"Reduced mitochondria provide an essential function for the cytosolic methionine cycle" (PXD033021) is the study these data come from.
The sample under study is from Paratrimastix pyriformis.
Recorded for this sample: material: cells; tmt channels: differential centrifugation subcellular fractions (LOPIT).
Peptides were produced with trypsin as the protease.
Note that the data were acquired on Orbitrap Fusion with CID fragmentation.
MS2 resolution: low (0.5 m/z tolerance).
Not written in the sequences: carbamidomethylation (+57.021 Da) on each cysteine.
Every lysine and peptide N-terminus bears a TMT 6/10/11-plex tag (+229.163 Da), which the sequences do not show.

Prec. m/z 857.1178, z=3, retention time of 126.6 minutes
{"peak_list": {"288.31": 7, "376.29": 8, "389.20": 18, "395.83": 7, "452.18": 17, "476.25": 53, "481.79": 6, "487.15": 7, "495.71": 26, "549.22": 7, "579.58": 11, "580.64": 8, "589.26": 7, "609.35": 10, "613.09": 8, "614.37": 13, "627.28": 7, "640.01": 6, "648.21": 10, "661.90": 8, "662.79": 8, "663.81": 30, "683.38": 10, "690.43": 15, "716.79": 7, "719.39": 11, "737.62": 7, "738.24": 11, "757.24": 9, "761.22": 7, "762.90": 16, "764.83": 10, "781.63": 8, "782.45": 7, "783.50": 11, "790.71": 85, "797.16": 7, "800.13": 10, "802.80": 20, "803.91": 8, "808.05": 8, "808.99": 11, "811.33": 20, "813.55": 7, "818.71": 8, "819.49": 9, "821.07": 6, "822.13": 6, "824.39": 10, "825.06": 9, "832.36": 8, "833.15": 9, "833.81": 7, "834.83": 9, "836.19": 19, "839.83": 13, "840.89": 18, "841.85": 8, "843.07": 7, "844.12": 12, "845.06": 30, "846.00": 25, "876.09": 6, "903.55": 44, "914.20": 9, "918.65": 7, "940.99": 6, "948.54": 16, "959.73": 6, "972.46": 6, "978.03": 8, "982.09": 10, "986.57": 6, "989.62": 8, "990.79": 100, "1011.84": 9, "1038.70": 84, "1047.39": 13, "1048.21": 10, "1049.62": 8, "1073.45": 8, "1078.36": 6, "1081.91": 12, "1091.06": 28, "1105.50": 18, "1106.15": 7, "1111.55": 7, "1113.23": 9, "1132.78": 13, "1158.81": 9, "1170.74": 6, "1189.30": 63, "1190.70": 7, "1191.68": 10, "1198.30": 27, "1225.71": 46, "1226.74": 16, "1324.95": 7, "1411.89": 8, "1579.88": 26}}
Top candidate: TAM(+15.99)VAALSPASVNYEETLSTLR
Confidence: 99%
Mods: oxidation on M3
Chemical formula: C108[13C]4H186N27[15N]O38S
Mass error: +0.3 ppm
Bonds covered: 15 of 21
From protein: Kinesin-like protein (PAPYR_7349, A0ABQ8UK85)
Residues: 339-360
Precursor neutral mass: 2568.332 Da
Order taken from the database: T1-M3, A6-L7, P9-A10, S11-V12, N13-Y14
Interpreted peaks: 288.31 -> y2 | 389.20 -> y3 | 476.25 -> y4 | 549.22 -> b3 | 589.26 -> y5 | 614.37 -> b11-H2O++ | 648.21 -> b4 | 663.81 -> b12-H2O++ | 690.43 -> y6 | 719.39 -> b5 | 781.63 -> y14-H2O++ | 790.71 -> y14++ | 811.33 -> b14++ | 819.49 -> y7 | 825.06 -> y15-H2O++ | 876.09 -> b15++ | 903.55 -> b7 | 948.54 -> y8 | 982.09 -> b17-H2O++ | 990.79 -> b17++ or b8 | 1038.70 -> b18-H2O++ | 1091.06 -> b19++ | 1132.78 -> b20-H2O++ | 1158.81 -> b10 | 1189.30 -> b21-H2O++ | 1198.30 -> b21++ | 1225.71 -> y10 | 1226.74 -> y10 iso1 | 1411.89 -> y12 | 1579.88 -> y14